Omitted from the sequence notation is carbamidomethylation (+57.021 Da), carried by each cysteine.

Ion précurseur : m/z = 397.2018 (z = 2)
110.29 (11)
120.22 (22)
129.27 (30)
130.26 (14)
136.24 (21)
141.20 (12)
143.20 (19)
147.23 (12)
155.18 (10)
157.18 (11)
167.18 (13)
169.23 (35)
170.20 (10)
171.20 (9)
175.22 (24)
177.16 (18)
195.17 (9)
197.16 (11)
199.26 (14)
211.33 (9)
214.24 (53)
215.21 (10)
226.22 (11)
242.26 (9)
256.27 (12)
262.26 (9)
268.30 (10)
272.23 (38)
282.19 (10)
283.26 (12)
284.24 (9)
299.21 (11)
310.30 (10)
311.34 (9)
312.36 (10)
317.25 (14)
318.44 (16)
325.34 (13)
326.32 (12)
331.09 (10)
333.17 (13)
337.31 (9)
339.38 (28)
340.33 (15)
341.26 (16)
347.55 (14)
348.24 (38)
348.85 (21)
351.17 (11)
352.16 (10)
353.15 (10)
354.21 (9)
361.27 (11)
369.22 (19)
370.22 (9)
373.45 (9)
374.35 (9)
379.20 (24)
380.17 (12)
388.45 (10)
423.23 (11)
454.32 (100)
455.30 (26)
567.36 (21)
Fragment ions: 175.22 [y(1)], 272.23 [y(2)], 242.26 [b(3)], 341.26 [y(3)-98], 454.32 [y(4)-98], 143.20 [a(2)], 214.24 [a(3)], 348.24 [prec-98^2+], 388.45 [prec-18^2+], 455.30 [y(4)-98 isotope]
Putative IDs:
1. IGAIS(ph)PR (very strong, 99%)
Mods: phosphorylation on S5; Mass error: -0.6 ppm; Intensity explained: 31%; Bonds covered: 3 of 6; Stretches of unproven order: I1-A3, I4-S5

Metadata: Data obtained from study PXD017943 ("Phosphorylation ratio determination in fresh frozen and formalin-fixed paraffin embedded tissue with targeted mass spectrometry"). Sample species: Homo sapiens. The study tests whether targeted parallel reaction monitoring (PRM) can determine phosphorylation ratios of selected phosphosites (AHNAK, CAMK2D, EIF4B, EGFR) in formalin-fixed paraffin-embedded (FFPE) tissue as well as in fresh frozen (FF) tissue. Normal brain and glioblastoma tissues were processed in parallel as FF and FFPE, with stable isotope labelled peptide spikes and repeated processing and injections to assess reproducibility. Sample conditions: material: fresh frozen brain tissue; clinical group: normal brain. MS used: Orbitrap Fusion Lumos. Fragment m/z values are accurate only to about 0.5.